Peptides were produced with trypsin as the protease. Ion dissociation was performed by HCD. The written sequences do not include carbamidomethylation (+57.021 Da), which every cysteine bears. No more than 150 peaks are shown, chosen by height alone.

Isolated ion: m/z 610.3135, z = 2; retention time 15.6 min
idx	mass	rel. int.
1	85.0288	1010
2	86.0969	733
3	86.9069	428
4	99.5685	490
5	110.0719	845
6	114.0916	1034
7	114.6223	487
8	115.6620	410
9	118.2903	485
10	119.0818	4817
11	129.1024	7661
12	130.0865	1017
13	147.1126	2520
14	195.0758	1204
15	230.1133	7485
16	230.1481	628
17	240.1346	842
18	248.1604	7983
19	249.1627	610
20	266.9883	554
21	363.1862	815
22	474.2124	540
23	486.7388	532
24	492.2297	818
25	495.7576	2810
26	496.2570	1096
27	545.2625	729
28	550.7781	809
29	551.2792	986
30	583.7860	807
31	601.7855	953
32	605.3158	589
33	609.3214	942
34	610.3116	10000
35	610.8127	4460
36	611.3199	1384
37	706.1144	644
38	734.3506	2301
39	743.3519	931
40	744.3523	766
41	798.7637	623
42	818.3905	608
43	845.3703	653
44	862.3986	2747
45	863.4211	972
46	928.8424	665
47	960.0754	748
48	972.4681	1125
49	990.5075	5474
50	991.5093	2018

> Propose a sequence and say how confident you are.
1. TQKQELEDTK: confident

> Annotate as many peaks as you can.
86.0969 [immonium L/I] | 129.1024 [y1-H2O] | 130.0865 [y1-NH3] | 147.1126 [y1] | 230.1133 [b2] | 230.1481 [y2-H2O] | 248.1604 [y2] | 249.1627 [y2 13C] | 363.1862 [y3] | 474.2124 [y4-H2O] | 486.7388 [b8++] | 492.2297 [y4] | 495.7576 [y8++] | 496.2570 [y8++ 13C] | 550.7781 [y9-H2O++] | 551.2792 [y9-NH3++] | 605.3158 [y5] | 610.3116 [precursor++] | 610.8127 [precursor++ 13C] | 611.3199 [precursor++ 13C2] | 734.3506 [y6] | 972.4681 [b8] | 990.5075 [y8] | 991.5093 [y8 13C]

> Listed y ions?
y1, y2, y3, y4, y5, y6 and y8.

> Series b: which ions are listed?
b2 and b8.

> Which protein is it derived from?
Rho GTPase-activating protein 45 (ARHGAP45, Q92619), residues 475 to 484.

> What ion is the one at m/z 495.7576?
The ion observed at m/z 495.7576 is y8++. It represents the last 8 residues (KQELEDTK), charge 2+.